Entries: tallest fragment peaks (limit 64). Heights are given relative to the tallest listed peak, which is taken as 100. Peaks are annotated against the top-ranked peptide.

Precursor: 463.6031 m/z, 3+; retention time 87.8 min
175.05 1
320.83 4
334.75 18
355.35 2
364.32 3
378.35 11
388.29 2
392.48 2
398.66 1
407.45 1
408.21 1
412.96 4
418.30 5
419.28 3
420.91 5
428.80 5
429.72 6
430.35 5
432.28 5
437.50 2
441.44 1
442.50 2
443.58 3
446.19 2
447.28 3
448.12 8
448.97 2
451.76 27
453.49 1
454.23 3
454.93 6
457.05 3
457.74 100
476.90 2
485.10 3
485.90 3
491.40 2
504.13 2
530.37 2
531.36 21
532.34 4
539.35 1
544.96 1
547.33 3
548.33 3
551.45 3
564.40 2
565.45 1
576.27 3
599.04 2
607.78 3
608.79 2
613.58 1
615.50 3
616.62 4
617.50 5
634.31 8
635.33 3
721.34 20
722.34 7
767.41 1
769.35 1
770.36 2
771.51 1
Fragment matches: b3^2 334.75; b4^2 378.35; b1 418.30; y7^2 429.72; parent-18^3 457.74; b2 531.36; b2 isotope 532.34; y4 547.33; b7^2 551.45; y5 634.31; y5 isotope 635.33; y6 721.34; y6 isotope 722.34
What it could be:
1) (+304.21)-LLHSSQMLR: 0.99
Calculated mass: 1387.7930 Da; Intensity explained: 57%

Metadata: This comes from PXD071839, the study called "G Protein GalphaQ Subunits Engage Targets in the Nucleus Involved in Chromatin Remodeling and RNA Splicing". The biological material was derived from Homo sapiens. Sample details: strain: HEK293A; material: cells; extract: streptavidin pulldown of biotinylated proteins; multiplexed conditions: Galphaq(Q209L)-TurboID, Galphaq(wild type)-TurboID, TurboID-CaaX control. Proteins were proteolysed with trypsin. Acquired on Orbitrap Fusion with CID. Fragments were measured at unit resolution, so match them within 0.5 m/z.